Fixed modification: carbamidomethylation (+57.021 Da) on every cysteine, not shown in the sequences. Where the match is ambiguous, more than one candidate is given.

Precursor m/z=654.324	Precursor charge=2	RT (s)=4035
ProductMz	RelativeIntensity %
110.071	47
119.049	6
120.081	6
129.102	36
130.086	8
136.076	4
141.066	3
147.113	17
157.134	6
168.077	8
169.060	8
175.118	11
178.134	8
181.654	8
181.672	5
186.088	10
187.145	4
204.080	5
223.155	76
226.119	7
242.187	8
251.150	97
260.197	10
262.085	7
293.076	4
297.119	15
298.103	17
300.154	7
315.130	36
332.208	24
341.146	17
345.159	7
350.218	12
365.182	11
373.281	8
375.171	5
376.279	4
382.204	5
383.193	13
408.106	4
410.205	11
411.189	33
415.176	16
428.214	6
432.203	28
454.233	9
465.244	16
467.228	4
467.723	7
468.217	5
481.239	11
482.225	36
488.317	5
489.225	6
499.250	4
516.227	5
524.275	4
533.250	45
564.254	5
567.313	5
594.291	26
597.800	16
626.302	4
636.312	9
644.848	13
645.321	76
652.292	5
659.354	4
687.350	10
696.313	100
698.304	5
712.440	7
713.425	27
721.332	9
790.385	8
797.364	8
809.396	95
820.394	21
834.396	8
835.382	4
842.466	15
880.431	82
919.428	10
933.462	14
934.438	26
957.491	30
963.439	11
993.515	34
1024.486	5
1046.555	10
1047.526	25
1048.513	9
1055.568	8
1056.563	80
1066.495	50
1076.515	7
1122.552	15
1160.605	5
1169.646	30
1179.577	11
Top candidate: QGELALYTPCR, very strong
PTMs: only the fixed ones
Elemental formula: C56H90N16O18S
Calculated mass: 1306.6340 Da
Intensity explained: 40%
Bond coverage: 9 of 10
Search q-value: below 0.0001
Protein match: 3-methyl-2-oxobutanoate dehydrogenase subunit alpha (bkdA, P9WIS3)
Protein's organism: Mycobacterium tuberculosis
Measured neutral mass: 1306.633 Da
Residues the ladder does not order: P9-C10
What each peak is: Y immonium (136.08), b2-H2O (168.08), b2-NH3 (169.06), y1 (175.12), b2 (186.09), b3-H2O (297.12), b3-NH3 (298.10), internal GEL (300.15), b3 (315.13), b4-H2O (410.21), b4-NH3 (411.19), y3-NH3 (415.18), b4 (428.21), y3 (432.20), b5-H2O (481.24), b5-NH3 (482.23), b5 (499.25), y4-NH3 (516.23), y4 (533.25), parent-H2O(2+) (645.32), y5 (696.31), y6 (809.40), y7 (880.43), y8 (993.52), y9 (1122.55), y10 (1179.58)
Likely also present: HLVDEPQNLIK/2 at m/z 653.36, with y1 (147.11), b2 (251.15), y2 (260.20), b3 (350.22), y3 (373.28), b4 (465.24), b5 (594.29), y9 (1055.57)

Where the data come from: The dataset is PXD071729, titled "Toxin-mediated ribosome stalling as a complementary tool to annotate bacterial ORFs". Sample origin: Mycobacterium tuberculosis H37Rv. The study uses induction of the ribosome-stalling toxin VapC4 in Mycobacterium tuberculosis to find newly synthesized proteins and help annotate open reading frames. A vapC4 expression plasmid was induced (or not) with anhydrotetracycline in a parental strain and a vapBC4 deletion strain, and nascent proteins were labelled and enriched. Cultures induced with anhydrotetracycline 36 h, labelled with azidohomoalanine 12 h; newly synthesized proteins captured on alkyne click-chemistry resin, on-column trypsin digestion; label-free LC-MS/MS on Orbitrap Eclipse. The enzyme used for digestion was trypsin. Which instrument? Orbitrap Eclipse.